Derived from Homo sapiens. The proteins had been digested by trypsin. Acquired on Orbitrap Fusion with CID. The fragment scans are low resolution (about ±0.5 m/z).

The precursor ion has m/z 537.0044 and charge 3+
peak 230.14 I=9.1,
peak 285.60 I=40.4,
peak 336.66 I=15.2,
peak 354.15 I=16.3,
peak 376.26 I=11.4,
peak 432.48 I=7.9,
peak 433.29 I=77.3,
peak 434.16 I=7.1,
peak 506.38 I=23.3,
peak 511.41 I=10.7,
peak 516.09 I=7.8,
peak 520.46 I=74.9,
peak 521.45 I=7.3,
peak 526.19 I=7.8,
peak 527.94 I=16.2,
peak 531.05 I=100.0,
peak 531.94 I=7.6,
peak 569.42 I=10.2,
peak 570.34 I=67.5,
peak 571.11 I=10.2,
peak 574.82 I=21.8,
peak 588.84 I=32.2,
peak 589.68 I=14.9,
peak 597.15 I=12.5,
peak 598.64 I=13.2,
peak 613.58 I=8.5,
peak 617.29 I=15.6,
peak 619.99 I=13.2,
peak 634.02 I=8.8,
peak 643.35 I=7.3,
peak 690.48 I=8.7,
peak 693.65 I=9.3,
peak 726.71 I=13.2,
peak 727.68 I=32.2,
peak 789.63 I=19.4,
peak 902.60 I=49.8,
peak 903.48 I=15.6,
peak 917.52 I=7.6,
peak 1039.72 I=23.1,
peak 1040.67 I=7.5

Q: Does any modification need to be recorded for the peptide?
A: Yes: a TMT 6/10/11-plex tag on the N-terminus and a TMT 6/10/11-plex tag on K10.

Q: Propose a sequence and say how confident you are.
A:
* (+229.16)-LLLYGLHHGK(+229.16) | high, 99%

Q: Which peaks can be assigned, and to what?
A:
354.15,y4²⁺
376.26,y1
433.29,y2
434.16,y2+i
511.41,b7-H2O²⁺
520.46,b7²⁺
531.05,parent-H2O³⁺
569.42,b3
570.34,y3
588.84,b8²⁺
617.29,b9²⁺
634.02,y9²⁺
690.48,y4-NH3
789.63,b5
902.60,b6
903.48,b6+i
1039.72,b7